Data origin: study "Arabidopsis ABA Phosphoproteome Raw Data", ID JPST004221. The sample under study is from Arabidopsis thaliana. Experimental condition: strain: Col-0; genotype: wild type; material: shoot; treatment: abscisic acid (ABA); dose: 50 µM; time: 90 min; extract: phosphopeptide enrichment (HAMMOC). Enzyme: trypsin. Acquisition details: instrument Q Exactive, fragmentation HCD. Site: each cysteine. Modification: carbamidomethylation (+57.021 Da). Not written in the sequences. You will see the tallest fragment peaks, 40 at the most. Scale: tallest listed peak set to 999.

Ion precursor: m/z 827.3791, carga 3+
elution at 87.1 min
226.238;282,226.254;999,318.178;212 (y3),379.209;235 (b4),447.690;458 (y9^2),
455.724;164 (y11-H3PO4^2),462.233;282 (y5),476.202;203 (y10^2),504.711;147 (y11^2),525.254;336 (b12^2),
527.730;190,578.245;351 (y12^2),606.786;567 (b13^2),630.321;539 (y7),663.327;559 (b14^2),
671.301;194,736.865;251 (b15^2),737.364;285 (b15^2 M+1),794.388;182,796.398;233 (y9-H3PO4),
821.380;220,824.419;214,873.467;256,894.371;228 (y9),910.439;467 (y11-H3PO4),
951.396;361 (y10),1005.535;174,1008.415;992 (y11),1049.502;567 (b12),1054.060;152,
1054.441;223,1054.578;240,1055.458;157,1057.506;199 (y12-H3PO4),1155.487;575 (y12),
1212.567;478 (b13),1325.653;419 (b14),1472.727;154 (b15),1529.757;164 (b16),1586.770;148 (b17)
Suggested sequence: VHAAPGGGSSLDYLFGGPS[Phospho]PAGSGNK
Est. probability: 0.90
Other contenders: none
Modified residues: phosphorylation on S19 | Elemental formula: C105H159N30O38P | Bond coverage: 10 of 25 | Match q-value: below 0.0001 | Protein's organism: Arabidopsis thaliana | Observed mass: 2479.115 Da